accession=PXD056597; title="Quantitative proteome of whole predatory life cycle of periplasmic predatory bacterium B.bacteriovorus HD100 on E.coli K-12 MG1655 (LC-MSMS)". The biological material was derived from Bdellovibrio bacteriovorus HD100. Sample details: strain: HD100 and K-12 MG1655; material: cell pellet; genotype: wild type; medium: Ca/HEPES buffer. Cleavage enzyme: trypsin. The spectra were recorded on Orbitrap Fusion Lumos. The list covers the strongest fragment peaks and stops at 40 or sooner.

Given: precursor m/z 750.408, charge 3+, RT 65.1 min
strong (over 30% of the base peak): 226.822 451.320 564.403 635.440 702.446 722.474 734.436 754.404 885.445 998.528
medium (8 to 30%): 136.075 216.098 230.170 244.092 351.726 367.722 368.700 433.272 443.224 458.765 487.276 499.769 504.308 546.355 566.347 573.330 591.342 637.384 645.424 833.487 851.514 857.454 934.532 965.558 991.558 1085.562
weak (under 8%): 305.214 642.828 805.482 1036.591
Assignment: [+304.2071]-QASYMISQANESALK[+304.2071]
Match confidence: 99%
Mods: a TMTpro tag on the N-terminus and a TMTpro tag on K15 | Theoretical neutral mass: 2248.2019 Da | Backbone bonds with an ion: 14 of 14 | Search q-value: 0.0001 | From protein: Sensory/regulatory protein RpfC (Bd0596, Q6MQ84) | Protein positions: 415-429 | Measured neutral mass: 2248.202 Da
Fragment matches:
b5 885.445
y1 451.320
b4 754.404
y2 564.403
y4 722.474
y3 635.440
b6 998.528
imm Y 136.075
b3 591.342
b1 433.272
b3-H2O 573.330
y6 965.558
internal SQ 216.098
b2 504.308
b7 1085.562
y5 851.514
internal NE 244.092
a5 857.454
intact tag 305.214
y7 1036.591